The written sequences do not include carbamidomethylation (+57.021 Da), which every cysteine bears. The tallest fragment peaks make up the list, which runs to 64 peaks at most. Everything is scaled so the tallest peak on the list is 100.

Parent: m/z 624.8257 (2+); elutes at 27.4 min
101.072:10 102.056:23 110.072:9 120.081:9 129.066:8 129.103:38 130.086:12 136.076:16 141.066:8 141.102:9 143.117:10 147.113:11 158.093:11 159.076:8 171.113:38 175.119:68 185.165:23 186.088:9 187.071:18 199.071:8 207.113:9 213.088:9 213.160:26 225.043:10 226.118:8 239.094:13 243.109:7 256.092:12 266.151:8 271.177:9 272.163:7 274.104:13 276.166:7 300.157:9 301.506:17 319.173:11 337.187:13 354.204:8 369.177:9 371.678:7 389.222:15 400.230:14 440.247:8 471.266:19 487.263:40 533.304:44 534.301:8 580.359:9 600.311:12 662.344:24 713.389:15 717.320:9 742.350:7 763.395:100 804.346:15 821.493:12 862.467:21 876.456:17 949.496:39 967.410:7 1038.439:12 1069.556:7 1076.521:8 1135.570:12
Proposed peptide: LGESVTEGTVTR
Assignment confidence: 0.99
Chemical formula: C51H89N15O21
Precursor mass error: +0.9 ppm
Share of listed intensity explained: 43%
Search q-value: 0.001
Organism: Streptomyces peucetius
Cleavage: one end was not made by the enzyme
Order taken from the database: G8-V10
Annotated peaks:
101.072 10 unknown
102.056 23 imm. E
110.072 9 unknown
120.081 9 unknown
129.066 8 unknown
129.103 38 unknown
130.086 12 unknown
136.076 16 unknown
141.066 8 unknown
141.102 9 unknown
143.117 10 a2+
147.113 11 unknown
158.093 11 y1-NH3+
159.076 8 unknown
171.113 38 b2+
175.119 68 y1+
185.165 23 unknown
186.088 9 unknown
187.071 18 unknown
199.071 8 unknown
207.113 9 unknown
213.088 9 unknown
213.160 26 unknown
225.043 10 unknown
226.118 8 unknown
239.094 13 unknown
243.109 7 unknown
256.092 12 int. GES-H2O
266.151 8 unknown
271.177 9 unknown
272.163 7 a3+
274.104 13 int. GES
276.166 7 y2+
300.157 9 b3+
301.506 17 unknown
319.173 11 unknown
337.187 13 unknown
354.204 8 unknown
369.177 9 b4-H2O+
371.678 7 unknown
389.222 15 unknown
400.230 14 unknown
440.247 8 unknown
471.266 19 unknown
487.263 40 unknown
533.304 44 y5+
534.301 8 unknown
580.359 9 unknown
600.311 12 unknown
662.344 24 y6+
713.389 15 unknown
717.320 9 unknown
742.350 7 unknown
763.395 100 y7+
804.346 15 unknown
821.493 12 unknown
862.467 21 y8+
876.456 17 unknown
949.496 39 y9+
967.410 7 unknown
1038.439 12 unknown
1069.556 7 unknown
1076.521 8 unknown
1135.570 12 y11+

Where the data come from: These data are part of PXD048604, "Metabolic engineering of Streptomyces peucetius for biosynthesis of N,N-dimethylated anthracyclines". The sample originates from Streptomyces peucetius subsp. caesius. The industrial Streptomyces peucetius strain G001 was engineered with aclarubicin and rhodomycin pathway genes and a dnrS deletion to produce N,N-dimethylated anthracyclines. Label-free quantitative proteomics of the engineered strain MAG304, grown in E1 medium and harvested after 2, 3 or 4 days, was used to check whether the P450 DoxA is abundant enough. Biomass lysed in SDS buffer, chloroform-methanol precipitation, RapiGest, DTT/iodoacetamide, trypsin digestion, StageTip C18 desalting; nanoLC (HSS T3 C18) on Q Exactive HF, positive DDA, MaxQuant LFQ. For digestion, trypsin was used. Measured on Q Exactive HF (HCD).